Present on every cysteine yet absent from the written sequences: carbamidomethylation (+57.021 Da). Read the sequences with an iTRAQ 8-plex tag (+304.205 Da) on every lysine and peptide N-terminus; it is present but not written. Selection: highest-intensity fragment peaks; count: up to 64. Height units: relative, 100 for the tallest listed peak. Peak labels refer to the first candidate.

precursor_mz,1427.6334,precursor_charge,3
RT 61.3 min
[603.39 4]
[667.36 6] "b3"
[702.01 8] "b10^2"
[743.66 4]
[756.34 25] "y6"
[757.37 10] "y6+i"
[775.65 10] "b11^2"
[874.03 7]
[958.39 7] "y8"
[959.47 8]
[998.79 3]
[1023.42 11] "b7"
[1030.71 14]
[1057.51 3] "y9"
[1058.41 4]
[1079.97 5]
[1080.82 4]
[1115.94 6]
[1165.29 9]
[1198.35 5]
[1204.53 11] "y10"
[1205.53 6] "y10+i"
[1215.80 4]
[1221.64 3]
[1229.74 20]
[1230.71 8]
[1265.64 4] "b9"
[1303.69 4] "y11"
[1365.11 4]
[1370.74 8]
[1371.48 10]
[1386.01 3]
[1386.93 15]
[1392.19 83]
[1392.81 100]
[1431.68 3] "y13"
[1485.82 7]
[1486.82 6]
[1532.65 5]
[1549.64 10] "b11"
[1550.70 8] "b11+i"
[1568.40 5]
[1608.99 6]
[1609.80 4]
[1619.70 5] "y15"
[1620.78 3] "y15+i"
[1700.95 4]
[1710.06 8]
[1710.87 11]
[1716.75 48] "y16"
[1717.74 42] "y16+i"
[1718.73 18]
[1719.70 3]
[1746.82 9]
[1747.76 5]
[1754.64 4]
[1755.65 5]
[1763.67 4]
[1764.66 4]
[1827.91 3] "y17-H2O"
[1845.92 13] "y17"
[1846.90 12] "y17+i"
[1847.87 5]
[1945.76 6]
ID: SM[+15.9949]QPGSDQNHFCQP[+15.9949]TDVAVEPSTGAVFVSDGYCNSR - very low or SMQP[+15.9949]GSDQNHFCQP[+15.9949]TDVAVEPSTGAVFVSDGYCNSR - very low or SM[+15.9949]QPGSDQNH[+15.9949]FCQPTDVAVEPSTGAVFVSDGYCNSR - very low
These differ only in where the modification sits.
Neutral mass: 4279.878 Da

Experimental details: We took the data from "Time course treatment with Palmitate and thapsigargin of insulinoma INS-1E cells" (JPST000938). In terms of species, the sample is from Rattus rattus. Conditions of this sample: material: INS-1E insulinoma cells; strain: INS-1E. Digestion: trypsin. Instrument: LTQ Orbitrap Velos; fragmentation: CID. Fragment tolerance: 0.5 m/z.